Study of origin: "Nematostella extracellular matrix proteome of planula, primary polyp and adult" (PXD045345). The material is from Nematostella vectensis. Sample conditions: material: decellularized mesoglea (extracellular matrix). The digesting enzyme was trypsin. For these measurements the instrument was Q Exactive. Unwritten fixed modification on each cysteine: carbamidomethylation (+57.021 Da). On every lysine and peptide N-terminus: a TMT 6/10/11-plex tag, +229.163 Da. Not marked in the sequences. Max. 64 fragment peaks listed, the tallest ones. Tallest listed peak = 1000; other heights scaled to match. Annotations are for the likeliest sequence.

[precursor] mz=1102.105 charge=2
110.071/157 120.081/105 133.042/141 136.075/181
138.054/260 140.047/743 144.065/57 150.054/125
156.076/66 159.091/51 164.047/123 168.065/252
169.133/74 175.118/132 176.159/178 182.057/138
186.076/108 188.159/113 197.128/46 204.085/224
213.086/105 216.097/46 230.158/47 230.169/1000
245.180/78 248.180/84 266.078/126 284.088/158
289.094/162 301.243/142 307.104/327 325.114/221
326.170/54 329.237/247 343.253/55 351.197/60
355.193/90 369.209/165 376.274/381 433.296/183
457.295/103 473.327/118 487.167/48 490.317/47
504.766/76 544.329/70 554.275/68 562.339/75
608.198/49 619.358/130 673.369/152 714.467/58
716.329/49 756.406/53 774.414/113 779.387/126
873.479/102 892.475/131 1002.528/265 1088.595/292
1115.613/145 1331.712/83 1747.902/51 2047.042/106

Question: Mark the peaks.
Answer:
imm(C(cam))	133.042
cleaved tag	230.169
a1	301.243
b1	329.237
y1	376.274
b2	457.295
b3	544.329
y3	562.339
y4	619.358
b4	673.369
b5-H2O	756.406
b5	774.414
y5	779.387
b6	873.479
y6	892.475
b7	1002.528
y8	1088.595
b8	1115.613

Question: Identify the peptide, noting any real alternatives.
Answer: VQSETVELPVLCGGEK
Match confidence: almost certain

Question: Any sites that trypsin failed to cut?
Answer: It has none.

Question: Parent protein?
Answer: Multifunctional fusion protein (NEMVEDRAFT_v1g186547, A7S7A5), residues 46 to 61.

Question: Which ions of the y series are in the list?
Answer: y1, y3, y4, y5, y6 and y8.

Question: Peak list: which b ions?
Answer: b1, b2, b3, b4, b5, b6, b7 and b8.